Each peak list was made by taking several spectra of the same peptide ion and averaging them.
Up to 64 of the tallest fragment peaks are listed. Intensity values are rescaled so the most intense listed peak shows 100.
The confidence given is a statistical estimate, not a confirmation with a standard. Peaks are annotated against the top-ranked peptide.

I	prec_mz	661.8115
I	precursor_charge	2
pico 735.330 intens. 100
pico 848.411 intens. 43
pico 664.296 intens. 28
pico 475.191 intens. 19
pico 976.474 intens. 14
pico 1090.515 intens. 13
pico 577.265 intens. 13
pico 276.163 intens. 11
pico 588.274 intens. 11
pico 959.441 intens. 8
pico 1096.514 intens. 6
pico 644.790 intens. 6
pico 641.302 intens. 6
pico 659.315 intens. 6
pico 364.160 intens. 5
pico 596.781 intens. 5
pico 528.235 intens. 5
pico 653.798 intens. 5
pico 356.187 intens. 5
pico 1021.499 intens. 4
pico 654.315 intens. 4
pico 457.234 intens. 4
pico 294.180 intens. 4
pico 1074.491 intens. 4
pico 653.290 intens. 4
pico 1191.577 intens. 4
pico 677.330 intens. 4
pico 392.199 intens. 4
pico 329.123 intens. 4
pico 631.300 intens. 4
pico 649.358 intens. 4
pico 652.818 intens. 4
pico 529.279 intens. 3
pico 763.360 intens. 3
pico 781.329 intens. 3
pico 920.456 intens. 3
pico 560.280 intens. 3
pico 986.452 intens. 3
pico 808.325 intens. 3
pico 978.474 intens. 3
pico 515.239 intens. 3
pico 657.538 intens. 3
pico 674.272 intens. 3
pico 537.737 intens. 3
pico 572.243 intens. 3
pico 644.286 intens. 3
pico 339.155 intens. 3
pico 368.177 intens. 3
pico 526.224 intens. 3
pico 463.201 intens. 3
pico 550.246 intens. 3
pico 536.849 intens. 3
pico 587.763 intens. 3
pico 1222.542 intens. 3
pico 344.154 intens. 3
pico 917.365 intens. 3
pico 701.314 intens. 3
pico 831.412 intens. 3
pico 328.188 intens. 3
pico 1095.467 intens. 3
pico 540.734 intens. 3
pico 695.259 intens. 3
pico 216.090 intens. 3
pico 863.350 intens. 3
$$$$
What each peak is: y2 at 276.163; y4 at 577.265; y5 at 664.296; y6 at 735.330; y7 at 848.411; y8 at 976.474; y9 at 1090.515; b4 at 475.191; b5 at 588.274; b6 at 659.315; y8-NH3 at 959.441; y10-NH3(2+) at 587.763; b3-H2O at 329.123; b6-H2O at 641.302; a5 at 560.280; p-NH3(2+) at 653.290; int. TNQ at 344.154; int. NQI at 356.187; int. TNQI at 457.234; p-NH3(2+) 13C at 653.798
Proposed sequence: MTNQIASWDTR 99%
Calculated monoisotopic mass: 1321.6085 Da
Matched intensity: 67%
Backbone bonds with an ion: 7 of 10

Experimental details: In terms of species, the sample is from Zea mays. Fragmented using CID.